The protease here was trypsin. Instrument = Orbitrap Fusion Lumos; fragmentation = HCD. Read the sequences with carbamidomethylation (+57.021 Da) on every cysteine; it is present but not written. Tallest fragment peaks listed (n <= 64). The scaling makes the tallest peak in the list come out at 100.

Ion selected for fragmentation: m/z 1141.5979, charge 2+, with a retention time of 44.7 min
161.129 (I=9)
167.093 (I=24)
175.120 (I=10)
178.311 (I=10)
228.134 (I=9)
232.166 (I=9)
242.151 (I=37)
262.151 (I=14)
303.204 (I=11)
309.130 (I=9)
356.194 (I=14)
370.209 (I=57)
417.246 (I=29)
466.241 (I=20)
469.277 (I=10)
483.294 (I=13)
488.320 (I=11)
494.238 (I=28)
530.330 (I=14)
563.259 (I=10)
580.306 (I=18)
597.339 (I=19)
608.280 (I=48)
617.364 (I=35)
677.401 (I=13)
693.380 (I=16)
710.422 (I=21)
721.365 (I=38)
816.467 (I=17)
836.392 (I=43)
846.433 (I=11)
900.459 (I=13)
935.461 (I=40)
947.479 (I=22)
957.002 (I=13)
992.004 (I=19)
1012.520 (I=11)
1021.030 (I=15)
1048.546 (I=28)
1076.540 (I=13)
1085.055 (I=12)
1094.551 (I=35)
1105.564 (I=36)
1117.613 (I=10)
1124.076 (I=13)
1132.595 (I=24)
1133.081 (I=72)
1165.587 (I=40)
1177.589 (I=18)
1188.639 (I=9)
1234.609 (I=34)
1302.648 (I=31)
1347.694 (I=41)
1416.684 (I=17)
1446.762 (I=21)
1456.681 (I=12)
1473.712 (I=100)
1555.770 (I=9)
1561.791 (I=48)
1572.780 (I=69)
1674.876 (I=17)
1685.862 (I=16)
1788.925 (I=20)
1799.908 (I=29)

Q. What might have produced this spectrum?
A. IQQINIVGNHAFTNDELISR (near certain, 99%)

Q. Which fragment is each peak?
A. 175.12 y_1, 228.13 internal IN, 242.15 b_2, 262.15 y_2, 309.13 internal GNH, 356.19 internal QIN, 370.21 b_3, 469.28 internal QINI, 483.29 b_4, 488.32 y_4, 580.31 b_5-NH3, 597.34 b_5, 617.36 y_5, 710.42 b_6, 846.43 y_7, 900.46 y_16 2+, 947.48 y_8, 957.00 y_17 2+, 1012.52 y_18-NH3 2+, 1021.03 y_18 2+, 1076.54 y_9-H2O, 1085.06 y_19 2+, 1094.55 y_9, 1117.61 b_10, 1132.60 parent-H2O 2+, 1133.08 parent-NH3 2+, 1165.59 y_10, 1302.65 y_11, 1416.68 y_12, 1456.68 y_13-NH3, 1473.71 y_13, 1572.78 y_14, 1685.86 y_15, 1799.91 y_16

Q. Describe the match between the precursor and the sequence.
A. Expected m/z 1141.5980; deviation -0.1 ppm.